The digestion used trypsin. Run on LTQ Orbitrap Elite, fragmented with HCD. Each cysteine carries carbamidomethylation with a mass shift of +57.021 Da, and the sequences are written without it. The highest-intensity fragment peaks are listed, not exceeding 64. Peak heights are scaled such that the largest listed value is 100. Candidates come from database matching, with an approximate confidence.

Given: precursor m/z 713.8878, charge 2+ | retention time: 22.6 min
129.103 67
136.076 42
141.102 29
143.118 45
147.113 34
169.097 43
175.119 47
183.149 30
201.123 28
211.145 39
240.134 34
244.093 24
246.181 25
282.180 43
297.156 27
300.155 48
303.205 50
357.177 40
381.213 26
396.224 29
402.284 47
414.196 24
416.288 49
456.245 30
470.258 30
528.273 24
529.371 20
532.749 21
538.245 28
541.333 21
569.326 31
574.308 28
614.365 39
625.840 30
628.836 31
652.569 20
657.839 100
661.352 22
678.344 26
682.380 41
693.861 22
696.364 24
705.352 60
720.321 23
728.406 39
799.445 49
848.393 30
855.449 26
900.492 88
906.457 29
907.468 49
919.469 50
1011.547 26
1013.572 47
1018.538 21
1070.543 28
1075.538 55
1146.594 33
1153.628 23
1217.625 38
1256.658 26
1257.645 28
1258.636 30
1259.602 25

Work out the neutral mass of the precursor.
1425.761 Da, found by subtracting 1.00728 from the m/z and multiplying the difference by 2.

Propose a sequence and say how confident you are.
GIGGELTANPDVRK (0.99)

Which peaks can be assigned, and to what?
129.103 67 y1-H2O
136.076 42 n/a
141.102 29 n/a
143.118 45 a2
147.113 34 y1
169.097 43 n/a
175.119 47 n/a
183.149 30 n/a
201.123 28 n/a
211.145 39 n/a
240.134 34 n/a
244.093 24 int GGE
246.181 25 n/a
282.180 43 n/a
297.156 27 n/a
300.155 48 int GEL
303.205 50 n/a
357.177 40 int IGGE
381.213 26 n/a
396.224 29 n/a
402.284 47 y3
414.196 24 b5
416.288 49 n/a
456.245 30 n/a
470.258 30 n/a
528.273 24 n/a
529.371 20 n/a
532.749 21 n/a
538.245 28 n/a
541.333 21 n/a
569.326 31 n/a
574.308 28 n/a
614.365 39 y5
625.840 30 n/a
628.836 31 y12^2+
652.569 20 n/a
657.839 100 n/a
661.352 22 n/a
678.344 26 n/a
682.380 41 n/a
693.861 22 n/a
696.364 24 n/a
705.352 60 n/a
720.321 23 n/a
728.406 39 y6
799.445 49 y7
848.393 30 n/a
855.449 26 n/a
900.492 88 y8
906.457 29 n/a
907.468 49 n/a
919.469 50 n/a
1011.547 26 n/a
1013.572 47 y9
1018.538 21 n/a
1070.543 28 n/a
1075.538 55 n/a
1146.594 33 n/a
1153.628 23 n/a
1217.625 38 n/a
1256.658 26 y12
1257.645 28 n/a
1258.636 30 n/a
1259.602 25 n/a

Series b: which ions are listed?
b5.

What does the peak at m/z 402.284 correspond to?
The peak at m/z 402.284 belongs to y3, i.e. the last 3 residues (VRK), charge 1+.

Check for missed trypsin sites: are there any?
Cleavage was missed after R13, for a total of 1.